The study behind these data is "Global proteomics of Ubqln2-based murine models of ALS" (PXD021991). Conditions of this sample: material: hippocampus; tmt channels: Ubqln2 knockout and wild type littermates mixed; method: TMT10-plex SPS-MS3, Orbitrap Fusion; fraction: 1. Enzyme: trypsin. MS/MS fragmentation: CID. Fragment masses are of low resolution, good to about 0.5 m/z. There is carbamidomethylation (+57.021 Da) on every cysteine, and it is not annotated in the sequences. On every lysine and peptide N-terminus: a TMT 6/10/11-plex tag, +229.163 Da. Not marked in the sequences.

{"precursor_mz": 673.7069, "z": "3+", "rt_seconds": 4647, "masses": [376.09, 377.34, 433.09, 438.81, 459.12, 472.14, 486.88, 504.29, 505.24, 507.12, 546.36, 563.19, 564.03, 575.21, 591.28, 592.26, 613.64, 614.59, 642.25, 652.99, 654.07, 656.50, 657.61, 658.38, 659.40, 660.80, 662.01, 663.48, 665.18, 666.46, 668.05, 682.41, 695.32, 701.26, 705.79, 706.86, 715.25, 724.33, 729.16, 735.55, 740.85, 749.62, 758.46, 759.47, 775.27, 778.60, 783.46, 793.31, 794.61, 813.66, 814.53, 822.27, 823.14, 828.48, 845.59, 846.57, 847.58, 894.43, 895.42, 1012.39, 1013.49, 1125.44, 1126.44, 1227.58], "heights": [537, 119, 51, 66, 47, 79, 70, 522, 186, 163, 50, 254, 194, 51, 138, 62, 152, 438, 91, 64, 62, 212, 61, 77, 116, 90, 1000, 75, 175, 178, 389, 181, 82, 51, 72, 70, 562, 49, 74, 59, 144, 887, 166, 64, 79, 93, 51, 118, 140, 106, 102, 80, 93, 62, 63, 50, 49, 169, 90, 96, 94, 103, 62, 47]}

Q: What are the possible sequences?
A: {"ELPITNDITDSSQK": 0.99}

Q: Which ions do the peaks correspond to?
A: 376.09 = y1+ | 504.29 = y2+ | 591.28 = y3+ | 793.31 = y5+ | 894.43 = y6+ | 472.14 = b2+ | 682.41 = b4+ | 783.46 = b5+ | 1012.39 = b7+ | 507.12 = b7++ | 1125.44 = b8+ | 563.19 = b8++ | 715.25 = b11++ | 758.46 = b12++ | 775.27 = y5-H2O+ | 705.79 = b11-H2O++ | 749.62 = b12-H2O++ | 660.80 = y10-NH3++ or y10-H2O++ | 505.24 = y2+ isotope | 592.26 = y3+ isotope | 895.42 = y6+ isotope | 1126.44 = b8+ isotope

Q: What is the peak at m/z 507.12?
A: The ion b7++ gives the peak at m/z 507.12; it corresponds to the first 7 residues (ELPITND), charge 2+.

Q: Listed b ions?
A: b2, b4, b5, b7, b8, b11 and b12.

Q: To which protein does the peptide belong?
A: Ankyrin-2 (Ank2, Q8C8R3, Mus musculus), residues 2241 to 2254.

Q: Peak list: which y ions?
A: y1, y2, y3, y5 and y6.